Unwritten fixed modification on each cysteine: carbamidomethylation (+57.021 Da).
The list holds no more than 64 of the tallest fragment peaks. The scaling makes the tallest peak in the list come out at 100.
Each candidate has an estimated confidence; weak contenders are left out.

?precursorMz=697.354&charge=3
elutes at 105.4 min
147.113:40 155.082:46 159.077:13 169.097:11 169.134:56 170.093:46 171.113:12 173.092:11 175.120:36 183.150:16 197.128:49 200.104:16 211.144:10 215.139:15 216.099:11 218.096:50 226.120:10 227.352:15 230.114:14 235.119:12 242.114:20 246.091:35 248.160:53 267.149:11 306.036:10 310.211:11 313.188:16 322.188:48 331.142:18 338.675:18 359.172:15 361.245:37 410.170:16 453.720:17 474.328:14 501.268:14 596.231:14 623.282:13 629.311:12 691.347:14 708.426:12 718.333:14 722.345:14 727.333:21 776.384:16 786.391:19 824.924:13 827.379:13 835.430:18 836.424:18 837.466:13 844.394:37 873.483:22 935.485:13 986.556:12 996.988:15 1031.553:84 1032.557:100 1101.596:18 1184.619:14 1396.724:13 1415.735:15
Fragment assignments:
* 147.113 = y1
* 155.082 = b2
* 242.114 = b3
* 248.160 = y2
* 338.675 = b7++
* 361.245 = y3
* 453.720 = b9++
* 474.328 = y4
* 691.347 = prec-H2O+++
* 708.426 = y6
* 718.333 = b14-H2O++
* 727.333 = b14++
* 776.384 = y13++
* 824.924 = y14++
* 837.466 = y7
* 996.988 = y18++
* 1184.619 = y10
Top candidate: PGSVTPHTEFEAEAYILTK
Reliability: very strong, 99%
Other contenders: -
Modified residues: none; Share of listed intensity explained: 27%; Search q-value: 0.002; Protein's organism: Paracoccus denitrificans; Stretches of unproven order: V4-T5, T8-E9, F10-A12

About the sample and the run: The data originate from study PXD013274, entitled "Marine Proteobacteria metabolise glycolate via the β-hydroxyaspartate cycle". This sample is of Paracoccus denitrificans PD1222 origin. Sample details: strain: PD1222; material: cells; time: mid-exponential phase; extract: SDS lysate, tryptic peptides (SP3). The proteins were cleaved with trypsin. MS/MS acquired on Q Exactive.